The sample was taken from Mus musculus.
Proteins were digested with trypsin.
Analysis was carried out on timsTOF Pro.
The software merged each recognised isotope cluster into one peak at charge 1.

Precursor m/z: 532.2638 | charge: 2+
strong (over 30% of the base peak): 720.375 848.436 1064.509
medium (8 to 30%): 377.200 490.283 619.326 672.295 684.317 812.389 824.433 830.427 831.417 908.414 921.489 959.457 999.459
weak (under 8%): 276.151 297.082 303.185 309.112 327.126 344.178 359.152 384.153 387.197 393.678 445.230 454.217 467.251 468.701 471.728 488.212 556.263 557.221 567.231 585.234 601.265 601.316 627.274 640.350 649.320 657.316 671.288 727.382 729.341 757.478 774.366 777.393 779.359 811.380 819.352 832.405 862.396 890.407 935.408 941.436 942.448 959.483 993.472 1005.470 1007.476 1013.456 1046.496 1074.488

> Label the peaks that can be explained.
| m/z | ion |
|---|---|
| 276.151 | y2 +EK |
| 377.200 | y3 +T |
| 490.283 | y4 +I |
| 619.326 | y5 +E |
| 720.375 | y6 +T |
| 848.436 | y7 +Q |
| 601.316 | y5-H2O |
| 830.427 | y7-H2O |
| 831.417 | y7-NH3 |
| 959.457 | y8-NH3 |
| 327.126 | b3-NH3 |
| 557.221 | b5-NH3 |
| 344.178 | int(TEI) |
| 359.152 | int(QTE) |

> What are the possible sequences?
SQQTEITEK - very high

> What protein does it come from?
Fibrous sheath CABYR-binding protein (Fscb, A1EGX6), residues 32 to 40.

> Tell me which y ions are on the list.
y2, y3, y4, y5, y6 and y7.